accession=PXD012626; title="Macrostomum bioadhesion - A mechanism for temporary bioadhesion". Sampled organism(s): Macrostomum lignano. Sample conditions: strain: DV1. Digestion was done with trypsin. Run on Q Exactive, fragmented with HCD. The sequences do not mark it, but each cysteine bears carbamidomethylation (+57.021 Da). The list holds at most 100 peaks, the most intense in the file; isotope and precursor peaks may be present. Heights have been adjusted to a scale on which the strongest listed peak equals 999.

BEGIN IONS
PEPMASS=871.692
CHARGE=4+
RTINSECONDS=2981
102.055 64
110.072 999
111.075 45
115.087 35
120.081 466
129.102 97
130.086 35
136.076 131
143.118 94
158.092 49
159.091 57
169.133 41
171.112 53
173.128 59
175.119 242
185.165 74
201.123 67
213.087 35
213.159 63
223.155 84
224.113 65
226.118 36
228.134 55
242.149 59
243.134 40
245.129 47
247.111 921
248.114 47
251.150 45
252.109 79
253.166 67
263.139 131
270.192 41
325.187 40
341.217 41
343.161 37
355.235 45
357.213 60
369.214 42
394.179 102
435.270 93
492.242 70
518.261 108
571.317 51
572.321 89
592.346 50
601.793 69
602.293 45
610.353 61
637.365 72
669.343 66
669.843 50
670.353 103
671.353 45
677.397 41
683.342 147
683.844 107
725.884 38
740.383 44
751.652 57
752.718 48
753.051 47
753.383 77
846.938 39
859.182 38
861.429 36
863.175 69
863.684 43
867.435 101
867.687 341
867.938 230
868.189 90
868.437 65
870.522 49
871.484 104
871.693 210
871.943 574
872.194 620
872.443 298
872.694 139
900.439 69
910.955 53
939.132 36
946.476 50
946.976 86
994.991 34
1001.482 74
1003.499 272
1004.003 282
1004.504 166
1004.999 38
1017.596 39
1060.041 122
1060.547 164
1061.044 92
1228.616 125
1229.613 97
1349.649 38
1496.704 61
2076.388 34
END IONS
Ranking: {"LRGDLDTETLNHINAENSAQSLREELEFLR": 0.90}
PTMs: none; Elemental formula: C147H239N45O53; Calculated monoisotopic mass: 3482.7390 Da; Order not shown by the fragments: L1-R2, G3-D6, T7-E8, L10-N11, E16-E25, L26-E27, F28-L29
Matched peaks:
102.06: immonium E
110.07: immonium H
111.08: immonium H 13C
120.08: immonium F
158.09: y_1-NH3
173.13: SL-CO internal
175.12: y_1
201.12: SL internal
223.16: HI-CO internal
224.11: NH-CO internal
228.13: LN internal
243.13: EL internal
251.15: HI internal
252.11: NH internal
253.17: b_2-NH3
270.19: b_2
435.27: y_3
492.24: b_9-H2O^2
669.34: y_17^3
670.35: b_6
671.35: b_6 13C
677.40: y_5
683.34: b_12^2
683.84: b_12^2 13C
752.72: y_19^3
753.05: y_19^3 13C
753.38: b_7-H2O
867.44: parent-NH3^4
867.69: parent-NH3^4 13C
867.94: parent-NH3^4 13C2
868.19: parent-NH3^4 13C3
871.69: parent^4
871.94: parent^4 13C
872.19: parent^4 13C2
872.44: a_8
900.44: b_8
910.96: y_15^2
946.48: y_16^2
946.98: y_16^2 13C
994.99: y_17-NH3^2
1001.48: b_9
1003.50: y_17^2
1004.00: y_17^2 13C
1004.50: y_17^2 13C2
1005.00: y_17^2 13C3
1060.04: y_18^2
1060.55: y_18^2 13C
1061.04: y_18^2 13C2
1228.62: b_11
1229.61: b_11 13C